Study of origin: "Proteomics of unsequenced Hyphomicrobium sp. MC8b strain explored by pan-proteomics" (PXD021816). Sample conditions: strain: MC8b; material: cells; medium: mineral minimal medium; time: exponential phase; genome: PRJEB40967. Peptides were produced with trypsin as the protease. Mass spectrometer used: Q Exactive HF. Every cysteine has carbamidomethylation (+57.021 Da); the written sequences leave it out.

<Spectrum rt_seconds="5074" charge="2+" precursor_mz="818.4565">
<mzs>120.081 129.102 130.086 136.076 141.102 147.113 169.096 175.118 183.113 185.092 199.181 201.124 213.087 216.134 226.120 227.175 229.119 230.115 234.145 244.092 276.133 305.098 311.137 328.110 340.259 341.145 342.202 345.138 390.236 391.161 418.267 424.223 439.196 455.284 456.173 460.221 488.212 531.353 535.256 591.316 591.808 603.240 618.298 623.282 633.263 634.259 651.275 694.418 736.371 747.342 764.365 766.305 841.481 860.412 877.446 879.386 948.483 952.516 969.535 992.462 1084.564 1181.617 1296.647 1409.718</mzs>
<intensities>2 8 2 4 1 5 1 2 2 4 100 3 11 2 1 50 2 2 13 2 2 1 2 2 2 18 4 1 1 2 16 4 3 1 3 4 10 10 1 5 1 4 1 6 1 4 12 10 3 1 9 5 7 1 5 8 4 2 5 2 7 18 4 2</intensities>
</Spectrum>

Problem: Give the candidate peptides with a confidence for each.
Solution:
- LILDPDQFYILASK | 99%

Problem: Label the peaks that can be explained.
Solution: 120.081: F immonium, 129.102: y1-H2O+, 130.086: y1-NH3+, 136.076: Y immonium, 147.113: y1+, 185.092: internal-DP-CO, 199.181: a2+, 201.124: internal-LD-CO, 213.087: internal-DP, 216.134: y2-H2O+, 227.175: b2+, 229.119: internal-LD, 234.145: y2+, 244.092: internal-DQ, 276.133: internal-QF, 311.137: internal-FY, 340.259: b3+, 341.145: internal-PDQ, 342.202: internal-ILD, 390.236: internal-YIL, 391.161: internal-DQF, 418.267: y4+, 424.223: internal-FYI, 439.196: internal-QFY, 455.284: b4+, 456.173: internal-DPDQ, 488.212: internal-PDQF, 531.353: y5+, 591.316: y10++, 651.275: internal-PDQFY, 694.418: y6+, 764.365: internal-PDQFYI, 841.481: y7+, 952.516: y8-NH3+, 969.535: y8+, 1084.564: y9+, 1181.617: y10+, 1296.647: y11+, 1409.718: y12+

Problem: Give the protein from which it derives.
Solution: dCTP deaminase (SAMN04488557_0044, A0A1I7MTN8, Hyphomicrobium facile), residues 272 to 285; it is shared, with other genes numbering 1.